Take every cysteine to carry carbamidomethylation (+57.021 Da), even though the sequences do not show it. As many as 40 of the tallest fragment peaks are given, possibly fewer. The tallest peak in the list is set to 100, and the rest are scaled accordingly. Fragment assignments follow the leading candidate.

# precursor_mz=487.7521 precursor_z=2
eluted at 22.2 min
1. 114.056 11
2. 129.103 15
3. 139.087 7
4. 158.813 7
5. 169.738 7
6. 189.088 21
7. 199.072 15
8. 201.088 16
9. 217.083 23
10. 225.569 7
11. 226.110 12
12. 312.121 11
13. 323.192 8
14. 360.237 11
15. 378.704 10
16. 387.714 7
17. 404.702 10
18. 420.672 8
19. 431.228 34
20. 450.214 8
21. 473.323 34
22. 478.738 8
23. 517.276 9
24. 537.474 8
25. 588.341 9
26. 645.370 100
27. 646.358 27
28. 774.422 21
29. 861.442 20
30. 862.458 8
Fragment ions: y(3) +GRK = 360.24 | y(4) +L = 473.32 | y(5) +D = 588.34 | y(6) +G = 645.37 | y(6)++ = 323.19 | y(7) +E = 774.42 | y(7)++ = 387.71 | y(8) +S = 861.44 | y(8)++ = 431.23 | b(1) +(+42.01)-A = 114.06 | b(2) +S = 201.09 | y(1)-H2O = 129.10 | y(7)-H2O++ = 378.70 | b(3)-H2O = 312.12 | precursor-H2O++ = 478.74 | int(SE-CO) = 189.09 | int(SE-H2O) = 199.07 | int(SE) = 217.08
Shortlist:
1) (+42.01)-ASEGDLGRK	99%
Mass error: +6.9 ppm | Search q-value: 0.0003 | Protein: MICOS complex subunit MIC10 (MICOS10, A0ABM5EKB8) | Taxon: Pogona vitticeps

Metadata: The study covers Anolis carolinensis and Pogona vitticeps. Experimental condition: material: back skin. Proteolytic enzyme: trypsin. Acquired on Orbitrap Exploris 480 with HCD.